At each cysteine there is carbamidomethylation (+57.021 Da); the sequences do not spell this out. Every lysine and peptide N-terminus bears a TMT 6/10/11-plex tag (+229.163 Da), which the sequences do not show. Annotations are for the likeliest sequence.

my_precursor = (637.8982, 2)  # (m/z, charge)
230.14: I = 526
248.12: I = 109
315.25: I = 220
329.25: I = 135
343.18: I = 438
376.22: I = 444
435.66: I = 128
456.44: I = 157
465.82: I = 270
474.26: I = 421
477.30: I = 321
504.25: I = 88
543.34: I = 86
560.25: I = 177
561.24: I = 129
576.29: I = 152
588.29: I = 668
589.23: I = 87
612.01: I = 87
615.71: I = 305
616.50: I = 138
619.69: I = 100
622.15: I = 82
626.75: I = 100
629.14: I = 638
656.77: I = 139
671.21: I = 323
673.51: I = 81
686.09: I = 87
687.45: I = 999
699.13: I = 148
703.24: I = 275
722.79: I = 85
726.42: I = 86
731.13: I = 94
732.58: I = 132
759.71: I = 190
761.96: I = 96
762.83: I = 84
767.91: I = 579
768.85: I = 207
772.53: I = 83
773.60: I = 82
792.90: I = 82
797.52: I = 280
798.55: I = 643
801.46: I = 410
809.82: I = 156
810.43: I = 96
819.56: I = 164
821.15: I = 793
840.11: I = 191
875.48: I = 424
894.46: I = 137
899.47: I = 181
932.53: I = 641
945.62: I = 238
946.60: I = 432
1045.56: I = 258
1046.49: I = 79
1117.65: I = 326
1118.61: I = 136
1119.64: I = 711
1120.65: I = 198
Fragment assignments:
  376.22 y1
  477.30 y2
  687.45 y4
  801.46 y5
  932.53 y6
  343.18 b1
  474.26 b2
  588.29 b3
  798.55 b5
  899.47 b6
  315.25 a1
  560.25 a3
  629.14 p-H2O++
  589.23 b3 13C
Sequences that fit:
* LMNPLTK, 95%
PTMs: only the fixed ones
Theoretical neutral mass: 1273.7834 Da
Intensity explained: 38%
Backbone bonds with an ion: 5 of 6
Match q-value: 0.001
From protein: Vesicular glutamate transporter 1 (SLC17A7, Q9P2U7)
Position in protein: 284-290
Protein's organism: Homo sapiens
Neutral mass: 1273.782 Da

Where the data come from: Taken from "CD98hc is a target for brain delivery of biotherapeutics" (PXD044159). Organism(s): Homo sapiens. Enzyme: trypsin. The fragmentation method was CID, and the measurements were made on Orbitrap Fusion. Fragment masses are of low resolution, good to about 0.5 m/z.